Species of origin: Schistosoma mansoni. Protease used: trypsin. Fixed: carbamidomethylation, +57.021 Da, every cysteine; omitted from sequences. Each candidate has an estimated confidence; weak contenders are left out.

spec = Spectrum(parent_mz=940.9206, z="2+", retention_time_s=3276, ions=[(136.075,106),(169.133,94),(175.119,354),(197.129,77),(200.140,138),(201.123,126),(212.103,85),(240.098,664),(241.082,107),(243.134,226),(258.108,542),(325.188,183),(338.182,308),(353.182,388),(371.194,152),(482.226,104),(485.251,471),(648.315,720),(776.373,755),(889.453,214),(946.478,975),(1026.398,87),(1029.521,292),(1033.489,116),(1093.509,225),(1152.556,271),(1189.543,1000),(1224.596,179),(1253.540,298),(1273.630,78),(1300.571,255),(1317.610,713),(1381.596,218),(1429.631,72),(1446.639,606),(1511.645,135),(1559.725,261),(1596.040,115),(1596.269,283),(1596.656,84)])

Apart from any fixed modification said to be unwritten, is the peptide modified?
The answer is yes: oxidation on M7.

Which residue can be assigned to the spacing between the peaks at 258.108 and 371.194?
The gap comes to 113.086. The residue that fits is leucine or isoleucine (L/I), residue mass 113.084.

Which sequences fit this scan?
EQLEQCM(ox)GLQYFYR
Certainty: almost certain
Other candidates: n/a

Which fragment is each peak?
136.075	Imm-Y
175.119	y1
240.098	b2-18
241.082	b2-17
243.134	internal-LE
258.108	b2
338.182	y2
353.182	b3-18
371.194	b3
482.226	b4-18
485.251	y3
648.315	y4
776.373	y5
889.453	y6
946.478	y7
1029.521	y8-64
1093.509	y8
1189.543	y9-64
1253.540	y9
1317.610	y10-64
1381.596	y10
1446.639	y11-64
1559.725	y12-64